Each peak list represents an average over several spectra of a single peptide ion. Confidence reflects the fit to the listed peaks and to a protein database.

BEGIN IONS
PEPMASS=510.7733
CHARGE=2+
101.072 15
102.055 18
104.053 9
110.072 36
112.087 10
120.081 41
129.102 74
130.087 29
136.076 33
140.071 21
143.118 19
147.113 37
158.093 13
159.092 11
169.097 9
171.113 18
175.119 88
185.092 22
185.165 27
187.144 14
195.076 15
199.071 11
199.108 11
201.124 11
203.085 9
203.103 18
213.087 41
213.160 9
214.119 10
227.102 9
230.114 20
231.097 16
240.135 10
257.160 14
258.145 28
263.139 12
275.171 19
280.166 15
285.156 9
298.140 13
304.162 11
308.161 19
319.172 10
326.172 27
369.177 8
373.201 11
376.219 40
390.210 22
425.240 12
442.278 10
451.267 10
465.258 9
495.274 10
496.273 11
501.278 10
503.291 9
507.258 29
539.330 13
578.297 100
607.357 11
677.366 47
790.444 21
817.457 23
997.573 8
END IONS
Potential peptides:
1. ETLVAMTQK - firm, 99%
Mods: none; Theoretical neutral mass: 1019.5321 Da; Intensity explained: 46%; Organism: Escherichia coli; Order not fixed by the main ion series: E1-T2
Peak labels:
101.072: Q immonium
102.055: a1+
104.053: M immonium
129.102: y1-H2O+
130.087: y1-NH3+
147.113: y1+
203.103: a2+
213.087: b2-H2O+
231.097: b2+
257.160: y2-H2O+
258.145: y2-NH3+
275.171: y2+
326.172: b3-H2O+
376.219: y3+
425.240: b4-H2O+
496.273: b5-H2O+
507.258: y4+
578.297: y5+
677.366: y6+
790.444: y7+

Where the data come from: The sample is from Escherichia coli. Tandem mass spectra were obtained by HCD.